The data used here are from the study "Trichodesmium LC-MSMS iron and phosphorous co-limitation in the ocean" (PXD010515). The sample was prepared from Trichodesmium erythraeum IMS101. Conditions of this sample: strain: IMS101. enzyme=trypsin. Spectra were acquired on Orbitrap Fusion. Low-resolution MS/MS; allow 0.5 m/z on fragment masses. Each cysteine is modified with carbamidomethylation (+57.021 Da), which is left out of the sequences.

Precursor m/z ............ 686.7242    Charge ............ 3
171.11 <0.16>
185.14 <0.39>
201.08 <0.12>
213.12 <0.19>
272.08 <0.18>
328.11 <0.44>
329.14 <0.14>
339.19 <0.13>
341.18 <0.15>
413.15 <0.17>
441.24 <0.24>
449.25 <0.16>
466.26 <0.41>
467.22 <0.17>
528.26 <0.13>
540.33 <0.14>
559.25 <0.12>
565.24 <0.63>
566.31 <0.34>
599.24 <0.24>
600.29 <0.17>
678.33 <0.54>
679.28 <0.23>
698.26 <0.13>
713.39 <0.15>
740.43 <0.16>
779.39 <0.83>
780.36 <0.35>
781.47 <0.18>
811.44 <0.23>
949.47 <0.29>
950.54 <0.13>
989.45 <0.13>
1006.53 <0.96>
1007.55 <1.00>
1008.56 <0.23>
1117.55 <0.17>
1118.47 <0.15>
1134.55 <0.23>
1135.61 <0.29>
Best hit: LVDIVEAALQGGLTLVQYR
Conf.: near certain
Competing matches: none close
Calculated mass: 2057.1521 Da | Precursor error: -0.6 ppm | Share of listed intensity explained: 64% | Bond coverage: 13 of 18 | Taxon: Trichodesmium erythraeum | Neutral mass: 2057.151 Da | Stretches of unproven order: L1-V2, E6-A7, G12-L13, Q17-R19
Marked peaks:
171.11 <0.16> (?)
185.14 <0.39> (a2)
201.08 <0.12> (?)
213.12 <0.19> (b2)
272.08 <0.18> (?)
328.11 <0.44> (b3)
329.14 <0.14> (?)
339.19 <0.13> (?)
341.18 <0.15> (?)
413.15 <0.17> (?)
441.24 <0.24> (b4)
449.25 <0.16> (y3-NH3)
466.26 <0.41> (y3)
467.22 <0.17> (y3+i)
528.26 <0.13> (?)
540.33 <0.14> (b5)
559.25 <0.12> (y10-NH3^2 or y10-H2O^2)
565.24 <0.63> (y4)
566.31 <0.34> (?)
599.24 <0.24> (?)
600.29 <0.17> (?)
678.33 <0.54> (y5)
679.28 <0.23> (y5+i)
698.26 <0.13> (?)
713.39 <0.15> (?)
740.43 <0.16> (b7)
779.39 <0.83> (y6)
780.36 <0.35> (y6+i)
781.47 <0.18> (?)
811.44 <0.23> (b8)
949.47 <0.29> (y8)
950.54 <0.13> (y8+i)
989.45 <0.13> (y9-NH3)
1006.53 <0.96> (y9)
1007.55 <1.00> (?)
1008.56 <0.23> (?)
1117.55 <0.17> (y10-NH3)
1118.47 <0.15> (?)
1134.55 <0.23> (y10)
1135.61 <0.29> (?)